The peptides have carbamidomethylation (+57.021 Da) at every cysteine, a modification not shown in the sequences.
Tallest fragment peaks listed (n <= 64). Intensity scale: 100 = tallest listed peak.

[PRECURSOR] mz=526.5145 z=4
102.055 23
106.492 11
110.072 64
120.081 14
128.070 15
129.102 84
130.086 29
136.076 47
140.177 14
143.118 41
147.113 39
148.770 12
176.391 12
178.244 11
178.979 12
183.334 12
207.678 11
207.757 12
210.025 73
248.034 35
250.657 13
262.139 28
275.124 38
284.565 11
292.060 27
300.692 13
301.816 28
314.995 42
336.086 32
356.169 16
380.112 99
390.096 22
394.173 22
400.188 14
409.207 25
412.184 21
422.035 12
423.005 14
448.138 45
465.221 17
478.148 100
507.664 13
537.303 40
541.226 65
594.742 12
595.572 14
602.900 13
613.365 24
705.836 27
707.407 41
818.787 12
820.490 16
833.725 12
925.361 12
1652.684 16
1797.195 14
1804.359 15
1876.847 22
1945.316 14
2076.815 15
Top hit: HHHEVASGGQNELGIKFDK (prob. 0.99)
Molecular formula: C91H139N29O29 | Precursor mass error: -0.2 ppm | Backbone bonds with an ion: 10 of 18 | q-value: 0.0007 | Protein match: Glutamine synthetase (glnA, P77961) | Taxon: Synechocystis sp. | Neutral mass: 2102.029 Da | Stretches of unproven order: V5-A6, S7-E12, G14-I15
Assignments: y1 147.113; y2 262.139; y3 409.207; y4 537.303; y6 707.407; y7 820.490; b2 275.124; b3 412.184; b4 541.226; b6^2 356.169; y1-18 129.102; y1-17 130.086; b3-18 394.173; imm. E 102.055; imm. H 110.072; imm. F 120.081

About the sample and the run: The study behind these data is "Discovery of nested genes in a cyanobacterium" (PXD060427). The sample analysed here came from Synechocystis sp. PCC 6803. The study combined ribosome profiling and deep proteomics to identify nested genes in the cyanobacterium Synechocystis sp. PCC 6803. FLAG-tagged proteins, including nested-gene products and their host-gene products, with sfGFP-FLAG as control, were expressed from a rhamnose-inducible plasmid and subjected to anti-FLAG co-immunoprecipitation in triplicate. Experimental condition: strain: PCC 6803 wild type; material: cells; genotype: wild type carrying rhamnose-inducible FLAG-tagged protein plasmid; medium: CD medium, high-density cultivation; time: 24 h after rhamnose induction; extract: anti-FLAG co-immunoprecipitation eluate. Proteins were cut into peptides with trypsin. The data come from Q Exactive HF. The peak lists were processed by MaxQuant, which moves fragments of known charge to their 1+ m/z.